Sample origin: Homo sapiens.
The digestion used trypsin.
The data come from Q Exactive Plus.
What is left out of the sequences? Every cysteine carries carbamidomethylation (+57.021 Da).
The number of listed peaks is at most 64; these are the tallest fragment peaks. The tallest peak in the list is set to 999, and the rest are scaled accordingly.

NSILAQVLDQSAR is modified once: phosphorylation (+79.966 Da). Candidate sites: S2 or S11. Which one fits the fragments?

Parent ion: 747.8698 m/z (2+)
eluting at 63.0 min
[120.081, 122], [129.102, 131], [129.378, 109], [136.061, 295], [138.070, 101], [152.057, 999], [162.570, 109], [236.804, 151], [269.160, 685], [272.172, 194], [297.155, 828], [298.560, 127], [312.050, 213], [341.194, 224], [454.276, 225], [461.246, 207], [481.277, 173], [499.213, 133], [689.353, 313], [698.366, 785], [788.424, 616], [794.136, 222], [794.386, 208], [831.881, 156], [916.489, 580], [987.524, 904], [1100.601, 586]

The modification is placed on S2, which gives NS[+79.9663]ILAQVLDQSAR. Checked against y7 at 788.424, y9 at 987.524 and y10 at 1100.601: S2 fits, no fit for S11.

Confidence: secure, 99%
Peak labels: {"461.25": "y4", "689.35": "y6", "788.42": "y7", "916.49": "y8", "987.52": "y9", "1100.60": "y10", "297.16": "b3-H3PO4", "481.28": "b5-H3PO4"}